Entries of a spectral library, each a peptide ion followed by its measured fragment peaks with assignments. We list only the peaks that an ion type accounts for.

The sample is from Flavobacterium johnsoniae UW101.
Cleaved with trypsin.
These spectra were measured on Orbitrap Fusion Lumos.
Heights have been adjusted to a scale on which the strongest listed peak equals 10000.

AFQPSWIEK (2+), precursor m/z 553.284
120.080   4639 = Imm-F
129.101   544 = y(1)-H2O
130.085   354 = y(1)-NH3
147.112   966 = y(1)
159.091   961 = Imm-W
185.091   287 = internal PS
191.117   6733 = a(2)
219.112   2290 = b(2)
246.122   353 = internal SW-CO
258.143   953 = y(2)-H2O
274.117   764 = internal SW
276.133   867 = internal FQ
276.154   1146 = y(2)
347.170   513 = b(3)
353.159   1288 = internal PSW-H2O
371.169   2247 = internal PSW
389.237   1763 = y(3)
435.227   2233 = y(7)-H2O^2+
484.253   930 = internal PSWI
575.316   1075 = y(4)
613.295   853 = internal PSWIE
662.347   1261 = y(5)
759.398   10000 = y(6)
869.445   1102 = y(7)-H2O
870.432   3052 = y(7)-NH3
887.456   366 = y(7)
ID confidence: almost certain, 99%

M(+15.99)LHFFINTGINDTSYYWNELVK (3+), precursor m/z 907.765
342.200   6606 = internal ELV
398.183   3322 = b(3)
430.171   3506 = internal WNE
545.250   4615 = b(4)
602.346   4170 = y(5)
692.318   6970 = b(5)
788.426   7165 = y(6)
805.399   7103 = b(6)
951.490   10000 = y(7)
1059.505   3814 = b(9)-H2O
1077.516   5530 = b(9)
1078.519   7103 = b(9) M+1
1114.547   4216 = y(8)
1201.584   6453 = y(9)
1531.691   3417 = y(12)
ID confidence: almost certain, 99%

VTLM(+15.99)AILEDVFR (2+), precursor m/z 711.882
173.128   1075 = a(2)
175.118   1777 = y(1)
183.112   1503 = b(2)-H2O
187.143   987 = internal TL-CO
191.084   598 = internal M(+15.99)A-CO
197.128   554 = internal TL-H2O
201.122   1360 = b(2)
215.138   485 = internal TL
219.079   1418 = internal M(+15.99)A
227.175   450 = internal IL
261.126   1232 = internal LM(+15.99)
296.196   2820 = b(3)-H2O
305.160   829 = y(2)-NH3
314.205   421 = b(3)
322.187   781 = y(2)
332.163   2490 = internal LM(+15.99)A
358.160   785 = internal LED
362.172   586 = internal TLM(+15.99)
421.254   3835 = y(3)
433.208   690 = internal TLM(+15.99)A
461.240   493 = b(4)
532.276   424 = b(5)
536.280   1848 = y(4)
665.322   3149 = y(5)
778.404   9233 = y(6)
891.487   5034 = y(7)
962.524   10000 = y(8)
1045.560   4785 = y(9)-CH4SO
1109.556   1548 = y(9)
1158.643   1820 = y(10)-CH4SO
1222.645   502 = y(10)
ID confidence: almost certain, 99%

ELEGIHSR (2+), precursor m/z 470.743
102.054   2281 = a(1)
110.070   4740 = Imm-H
175.118   2890 = y(1)
187.070   1110 = internal EG
215.138   10000 = a(2)
225.122   2194 = b(2)-H2O
243.132   1104 = b(2)
256.649   841 = y(4)^2+
262.150   3887 = y(2)
285.159   1100 = y(5)^2+
340.676   2667 = y(6)-H2O^2+
399.208   6147 = y(3)
406.224   1233 = y(7)^2+
461.736   1469 = prec-H2O^2+
512.291   1047 = y(4)
569.313   7394 = y(5)
680.346   796 = y(6)-H2O
698.354   9498 = y(6)
ID confidence: almost certain, 99%